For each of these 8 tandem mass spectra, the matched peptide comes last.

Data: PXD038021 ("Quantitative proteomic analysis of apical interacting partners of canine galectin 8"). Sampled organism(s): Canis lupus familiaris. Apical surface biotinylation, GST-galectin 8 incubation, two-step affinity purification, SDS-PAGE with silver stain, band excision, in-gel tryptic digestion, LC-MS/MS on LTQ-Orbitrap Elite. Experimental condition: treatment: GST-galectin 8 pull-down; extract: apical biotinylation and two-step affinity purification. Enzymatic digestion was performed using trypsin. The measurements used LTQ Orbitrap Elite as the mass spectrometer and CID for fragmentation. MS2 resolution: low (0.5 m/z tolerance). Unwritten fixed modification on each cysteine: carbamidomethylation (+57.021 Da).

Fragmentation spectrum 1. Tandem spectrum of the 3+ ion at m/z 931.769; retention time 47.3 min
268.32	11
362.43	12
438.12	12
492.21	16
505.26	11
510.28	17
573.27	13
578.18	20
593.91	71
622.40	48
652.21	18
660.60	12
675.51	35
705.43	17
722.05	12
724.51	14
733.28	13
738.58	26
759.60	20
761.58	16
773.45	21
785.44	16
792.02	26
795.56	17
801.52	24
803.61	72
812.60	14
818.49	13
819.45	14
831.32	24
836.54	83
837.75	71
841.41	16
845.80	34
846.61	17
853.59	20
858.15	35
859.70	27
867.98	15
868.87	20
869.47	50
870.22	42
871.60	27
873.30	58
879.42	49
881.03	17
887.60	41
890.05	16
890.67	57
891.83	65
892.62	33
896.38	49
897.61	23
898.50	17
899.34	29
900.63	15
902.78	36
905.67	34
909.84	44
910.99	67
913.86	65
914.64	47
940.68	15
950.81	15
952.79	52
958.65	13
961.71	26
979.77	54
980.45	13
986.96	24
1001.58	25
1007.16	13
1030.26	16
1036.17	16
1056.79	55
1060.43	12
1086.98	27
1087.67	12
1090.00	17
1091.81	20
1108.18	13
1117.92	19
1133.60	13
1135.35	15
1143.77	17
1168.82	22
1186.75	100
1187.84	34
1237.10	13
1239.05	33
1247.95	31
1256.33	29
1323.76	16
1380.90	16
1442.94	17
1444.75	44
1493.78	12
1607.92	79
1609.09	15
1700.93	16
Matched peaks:
  803.61 y_7
  890.67 y_8
  961.71 y_9
  1186.75 y_11
  593.91 y_11^2
  675.51 y_12^2
  733.28 y_13^2
  869.47 y_16^2
  979.77 y_18^2
  1086.98 y_20^2
  622.40 b_6
  836.54 b_8
  1056.79 b_10
  1143.77 b_11
  1444.75 b_14
  1607.92 b_15
  952.79 b_18^2
  1239.05 b_23^2
  1168.82 y_11-H2O
  705.43 b_7-H2O
  795.56 b_15-H2O^2
  1187.84 y_11 13C
  1609.09 b_15 13C
Proposed sequence: GPEPQITIGYSGEDYPQASPEMEGIK - near certain

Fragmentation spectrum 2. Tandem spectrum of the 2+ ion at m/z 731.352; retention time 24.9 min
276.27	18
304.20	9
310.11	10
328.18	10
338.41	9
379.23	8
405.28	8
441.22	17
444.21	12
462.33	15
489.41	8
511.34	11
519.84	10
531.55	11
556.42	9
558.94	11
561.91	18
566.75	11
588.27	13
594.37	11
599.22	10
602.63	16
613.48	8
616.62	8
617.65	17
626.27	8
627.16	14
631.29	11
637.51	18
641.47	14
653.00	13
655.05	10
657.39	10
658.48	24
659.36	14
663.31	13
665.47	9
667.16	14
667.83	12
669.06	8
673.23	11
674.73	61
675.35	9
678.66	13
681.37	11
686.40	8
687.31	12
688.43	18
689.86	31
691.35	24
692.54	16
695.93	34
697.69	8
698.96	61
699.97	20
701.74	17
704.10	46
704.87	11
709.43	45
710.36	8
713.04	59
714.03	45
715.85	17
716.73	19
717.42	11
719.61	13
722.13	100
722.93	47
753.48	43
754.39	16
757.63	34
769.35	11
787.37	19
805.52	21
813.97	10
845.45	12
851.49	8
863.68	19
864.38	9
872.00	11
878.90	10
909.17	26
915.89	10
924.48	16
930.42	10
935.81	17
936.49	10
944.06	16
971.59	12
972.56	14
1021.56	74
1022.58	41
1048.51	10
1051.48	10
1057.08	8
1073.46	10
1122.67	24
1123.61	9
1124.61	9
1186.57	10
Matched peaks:
  276.27 y_2
  462.33 y_4
  753.48 y_7
  924.48 y_9
  1021.56 y_10
  1122.67 y_11
  561.91 y_11^2
  674.73 y_13^2
  709.43 b_7
  1186.57 b_12
  722.13 p-H2O^2
  710.36 b_7 13C
  754.39 y_7 13C
  1022.58 y_10 13C
  1123.61 y_11 13C
Proposed sequence: LPETPGNPGHADEK - near certain

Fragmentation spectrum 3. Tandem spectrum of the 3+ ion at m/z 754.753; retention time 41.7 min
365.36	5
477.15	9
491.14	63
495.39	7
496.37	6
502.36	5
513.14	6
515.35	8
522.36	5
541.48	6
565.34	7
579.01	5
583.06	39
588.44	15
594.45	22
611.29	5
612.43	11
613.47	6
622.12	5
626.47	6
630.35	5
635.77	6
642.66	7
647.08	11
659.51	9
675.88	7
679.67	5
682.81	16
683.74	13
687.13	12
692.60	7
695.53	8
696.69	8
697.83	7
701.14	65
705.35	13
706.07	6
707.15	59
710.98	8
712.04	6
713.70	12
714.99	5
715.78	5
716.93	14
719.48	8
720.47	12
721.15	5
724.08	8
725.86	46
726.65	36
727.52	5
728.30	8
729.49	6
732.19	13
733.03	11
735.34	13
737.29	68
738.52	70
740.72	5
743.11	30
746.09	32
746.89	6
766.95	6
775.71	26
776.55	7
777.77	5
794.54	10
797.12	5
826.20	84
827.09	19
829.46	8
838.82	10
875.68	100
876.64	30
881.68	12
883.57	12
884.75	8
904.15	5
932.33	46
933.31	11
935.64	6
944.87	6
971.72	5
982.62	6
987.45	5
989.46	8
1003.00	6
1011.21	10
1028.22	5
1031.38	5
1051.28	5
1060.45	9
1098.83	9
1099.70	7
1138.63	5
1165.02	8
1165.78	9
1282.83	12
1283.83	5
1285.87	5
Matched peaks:
  588.44 y_6
  687.13 y_7
  883.57 y_9
  491.14 y_10^2
  583.06 y_12^2
  647.08 y_13^2
  682.81 y_14^2
  775.71 y_16^2
  826.20 y_17^2
  875.68 y_18^2
  932.33 y_19^2
  982.62 y_20^2
  1011.21 y_21^2
  707.15 y_22^3
  513.14 b_6
  612.43 b_7
  1282.83 b_14
  881.68 b_19^2
  716.93 y_15-H2O^2
  594.45 b_7-H2O
  794.54 b_9-H2O
  725.86 y_15^2 or y_23^3
  884.75 y_9 13C
  1283.83 b_14 13C
Proposed sequence: SGPGTLVTVSAKPSPPVVSGPTAR - near certain

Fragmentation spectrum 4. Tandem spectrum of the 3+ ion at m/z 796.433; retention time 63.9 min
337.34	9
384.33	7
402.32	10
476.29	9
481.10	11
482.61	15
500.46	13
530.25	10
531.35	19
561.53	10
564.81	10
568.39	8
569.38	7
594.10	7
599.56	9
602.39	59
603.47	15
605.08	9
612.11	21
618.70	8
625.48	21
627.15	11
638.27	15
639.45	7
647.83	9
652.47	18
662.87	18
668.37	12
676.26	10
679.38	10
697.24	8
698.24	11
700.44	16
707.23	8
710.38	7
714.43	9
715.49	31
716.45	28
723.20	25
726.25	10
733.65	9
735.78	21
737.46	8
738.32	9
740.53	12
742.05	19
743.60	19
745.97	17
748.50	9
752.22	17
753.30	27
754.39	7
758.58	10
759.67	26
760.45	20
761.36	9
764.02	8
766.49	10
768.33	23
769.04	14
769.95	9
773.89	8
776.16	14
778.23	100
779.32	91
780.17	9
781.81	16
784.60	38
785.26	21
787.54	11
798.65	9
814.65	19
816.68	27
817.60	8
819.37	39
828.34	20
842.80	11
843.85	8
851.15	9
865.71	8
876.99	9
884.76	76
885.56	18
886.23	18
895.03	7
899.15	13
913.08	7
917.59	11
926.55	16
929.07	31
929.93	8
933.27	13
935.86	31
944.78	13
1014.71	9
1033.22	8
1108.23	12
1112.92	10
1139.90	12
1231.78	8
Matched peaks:
  402.32 y_3
  531.35 y_4
  602.39 y_5
  715.49 y_6
  917.59 y_8
  568.39 y_10^2
  723.20 y_13^2
  787.54 y_14^2
  895.03 y_16^2
  944.78 y_17^2
  627.15 b_12^2
  700.44 b_13^2
  929.07 b_18^2
  384.33 y_3-H2O
  1231.78 y_11-NH3
  926.55 b_9-NH3
  884.76 b_17-H2O^2
  603.47 y_5 13C
Proposed sequence: EITGVVSQEPVLFATTIAENIR - near certain

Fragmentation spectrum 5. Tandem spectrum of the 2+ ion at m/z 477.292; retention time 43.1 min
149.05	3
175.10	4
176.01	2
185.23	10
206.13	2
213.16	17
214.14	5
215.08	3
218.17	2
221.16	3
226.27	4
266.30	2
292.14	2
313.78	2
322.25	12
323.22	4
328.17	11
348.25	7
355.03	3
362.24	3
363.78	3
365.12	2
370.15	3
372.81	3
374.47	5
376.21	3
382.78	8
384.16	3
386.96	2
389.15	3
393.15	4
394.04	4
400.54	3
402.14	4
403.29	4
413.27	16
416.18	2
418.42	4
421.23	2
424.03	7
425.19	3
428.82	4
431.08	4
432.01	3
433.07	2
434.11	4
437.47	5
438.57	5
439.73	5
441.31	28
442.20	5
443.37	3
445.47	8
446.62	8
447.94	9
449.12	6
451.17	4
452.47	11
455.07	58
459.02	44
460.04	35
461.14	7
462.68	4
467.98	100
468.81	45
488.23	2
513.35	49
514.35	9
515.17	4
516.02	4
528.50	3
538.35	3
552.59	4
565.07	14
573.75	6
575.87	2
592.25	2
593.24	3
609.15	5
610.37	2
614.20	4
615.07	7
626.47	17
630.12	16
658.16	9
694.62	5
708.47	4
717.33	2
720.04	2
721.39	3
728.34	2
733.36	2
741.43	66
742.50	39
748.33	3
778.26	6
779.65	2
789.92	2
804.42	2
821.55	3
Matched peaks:
  175.10 y_1
  513.35 y_4
  626.47 y_5
  741.43 y_6
  213.16 b_2
  328.17 b_3
  441.31 b_4
  538.35 b_5
  185.23 a_2
  413.27 a_4
  467.98 p-H2O^2
  442.20 b_4 13C
  514.35 y_4 13C
  742.50 y_6 13C
Proposed sequence: VLDIPLQR - very likely

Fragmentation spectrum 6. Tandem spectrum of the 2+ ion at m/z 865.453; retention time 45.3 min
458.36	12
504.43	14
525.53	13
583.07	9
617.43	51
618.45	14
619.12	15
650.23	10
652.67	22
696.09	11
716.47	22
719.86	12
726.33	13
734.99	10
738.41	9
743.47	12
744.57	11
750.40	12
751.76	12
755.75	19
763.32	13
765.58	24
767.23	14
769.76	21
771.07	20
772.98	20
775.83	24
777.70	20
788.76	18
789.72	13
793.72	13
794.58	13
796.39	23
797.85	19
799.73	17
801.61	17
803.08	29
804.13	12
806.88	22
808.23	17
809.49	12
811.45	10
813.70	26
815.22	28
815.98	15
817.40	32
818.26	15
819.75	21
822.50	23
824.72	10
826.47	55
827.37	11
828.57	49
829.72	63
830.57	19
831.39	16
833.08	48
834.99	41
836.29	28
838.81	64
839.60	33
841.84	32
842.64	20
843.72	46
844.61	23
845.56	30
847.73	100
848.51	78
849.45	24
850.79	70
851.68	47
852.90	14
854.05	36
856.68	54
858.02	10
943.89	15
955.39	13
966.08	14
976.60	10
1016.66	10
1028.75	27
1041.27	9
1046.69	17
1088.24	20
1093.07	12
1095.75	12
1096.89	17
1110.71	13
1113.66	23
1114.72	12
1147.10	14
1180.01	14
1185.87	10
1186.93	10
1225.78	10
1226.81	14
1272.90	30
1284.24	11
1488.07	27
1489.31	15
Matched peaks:
  504.43 y_4
  617.43 y_5
  716.47 y_6
  829.72 y_7
  1185.87 y_10
  1272.90 y_11
  1488.07 y_13
  458.36 b_4
  1113.66 b_10
  1226.81 b_11
  1095.75 b_10-H2O
  856.68 p-H2O^2
  618.45 y_5 13C
  830.57 y_7 13C
  1114.72 b_10 13C
Proposed sequence: NQSQSQDILVLEEVK - near certain

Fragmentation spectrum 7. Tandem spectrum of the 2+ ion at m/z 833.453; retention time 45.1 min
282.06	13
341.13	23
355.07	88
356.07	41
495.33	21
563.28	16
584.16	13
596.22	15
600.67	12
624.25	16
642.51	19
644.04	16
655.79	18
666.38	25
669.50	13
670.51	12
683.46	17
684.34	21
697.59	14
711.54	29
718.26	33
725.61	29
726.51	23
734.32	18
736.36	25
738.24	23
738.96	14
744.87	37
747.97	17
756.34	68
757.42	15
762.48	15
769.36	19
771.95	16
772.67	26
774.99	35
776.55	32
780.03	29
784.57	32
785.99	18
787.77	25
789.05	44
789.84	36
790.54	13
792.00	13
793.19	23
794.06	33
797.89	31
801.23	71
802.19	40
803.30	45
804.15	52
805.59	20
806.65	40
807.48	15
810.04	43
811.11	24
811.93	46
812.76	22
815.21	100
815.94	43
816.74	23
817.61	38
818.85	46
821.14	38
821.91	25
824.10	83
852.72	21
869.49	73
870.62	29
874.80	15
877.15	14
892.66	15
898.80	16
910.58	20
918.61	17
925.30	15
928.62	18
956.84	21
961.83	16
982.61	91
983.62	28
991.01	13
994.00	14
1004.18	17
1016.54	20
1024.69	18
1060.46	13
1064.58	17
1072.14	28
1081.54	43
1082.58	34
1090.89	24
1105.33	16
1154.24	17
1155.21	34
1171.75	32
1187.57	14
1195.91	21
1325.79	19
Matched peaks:
  341.13 y_3
  495.33 y_5
  642.51 y_6
  756.34 y_7
  869.49 y_8
  982.61 y_9
  1081.54 y_10
  697.59 y_13^2
  684.34 b_7
  910.58 b_9
  1024.69 b_10
  1171.75 b_11
  1325.79 b_13
  624.25 y_6-H2O
  1064.58 y_10-NH3
  666.38 b_7-H2O
  757.42 y_7 13C
  870.62 y_8 13C
  983.62 y_9 13C
  1082.58 y_10 13C
Proposed sequence: SQGAQLVLLNM(+15.99)PGPPK - near certain

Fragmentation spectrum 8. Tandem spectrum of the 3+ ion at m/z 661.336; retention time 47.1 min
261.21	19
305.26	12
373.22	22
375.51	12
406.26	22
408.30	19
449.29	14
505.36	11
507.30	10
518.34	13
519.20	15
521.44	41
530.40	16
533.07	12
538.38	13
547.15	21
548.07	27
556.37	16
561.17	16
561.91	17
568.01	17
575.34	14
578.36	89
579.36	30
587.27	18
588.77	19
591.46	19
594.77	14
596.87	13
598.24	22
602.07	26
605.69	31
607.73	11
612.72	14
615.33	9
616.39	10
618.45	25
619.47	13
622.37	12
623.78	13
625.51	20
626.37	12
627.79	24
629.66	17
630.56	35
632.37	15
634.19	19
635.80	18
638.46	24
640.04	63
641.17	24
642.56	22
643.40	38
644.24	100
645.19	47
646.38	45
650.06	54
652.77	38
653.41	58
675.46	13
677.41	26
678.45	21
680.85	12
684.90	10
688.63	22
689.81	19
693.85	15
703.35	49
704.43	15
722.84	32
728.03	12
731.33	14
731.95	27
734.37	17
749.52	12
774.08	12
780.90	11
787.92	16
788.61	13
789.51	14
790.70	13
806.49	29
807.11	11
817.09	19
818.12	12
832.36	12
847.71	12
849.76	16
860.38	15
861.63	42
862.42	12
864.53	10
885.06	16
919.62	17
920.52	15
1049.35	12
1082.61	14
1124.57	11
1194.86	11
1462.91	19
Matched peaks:
  261.21 y_2
  408.30 y_3
  521.44 y_4
  578.36 y_5
  677.41 y_6
  919.62 y_8
  640.04 y_11^2
  1462.91 y_13
  591.46 b_5
  596.87 b_10^2
  653.41 b_11^2
  703.35 b_12^2
  731.33 b_13^2
  861.63 b_15^2
  373.22 b_3-H2O
  579.36 y_5 13C
Proposed sequence: FRSEAITEEELVGLM(+15.99)NK - near certain